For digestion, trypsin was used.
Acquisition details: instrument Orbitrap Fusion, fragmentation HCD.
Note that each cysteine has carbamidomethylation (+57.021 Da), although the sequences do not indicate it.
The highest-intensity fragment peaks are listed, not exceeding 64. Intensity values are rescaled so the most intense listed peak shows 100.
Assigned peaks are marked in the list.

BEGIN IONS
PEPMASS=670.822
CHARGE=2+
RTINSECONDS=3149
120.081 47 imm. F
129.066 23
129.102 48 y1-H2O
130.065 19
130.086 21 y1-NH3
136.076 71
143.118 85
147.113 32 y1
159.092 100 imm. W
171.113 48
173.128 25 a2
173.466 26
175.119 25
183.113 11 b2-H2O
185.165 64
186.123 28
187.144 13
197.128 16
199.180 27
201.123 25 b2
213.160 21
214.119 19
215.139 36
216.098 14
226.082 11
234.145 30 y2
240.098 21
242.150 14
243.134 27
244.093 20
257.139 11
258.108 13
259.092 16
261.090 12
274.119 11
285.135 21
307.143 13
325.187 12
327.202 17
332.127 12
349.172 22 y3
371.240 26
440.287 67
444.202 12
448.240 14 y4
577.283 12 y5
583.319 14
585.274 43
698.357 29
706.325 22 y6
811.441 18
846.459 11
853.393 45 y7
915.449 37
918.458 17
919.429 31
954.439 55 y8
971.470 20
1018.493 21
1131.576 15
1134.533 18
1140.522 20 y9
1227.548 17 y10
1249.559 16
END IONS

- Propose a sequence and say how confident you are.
  LSWTFEEVDSK
P(correct): 99%

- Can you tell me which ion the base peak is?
  The peak at m/z 159.092 is the ion imm. W, which here means the immonium ion of tryptophan.

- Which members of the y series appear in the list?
  y1, y2, y3, y4, y5, y6, y7, y8, y9 and y10.

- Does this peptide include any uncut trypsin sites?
  Missed sites: 0.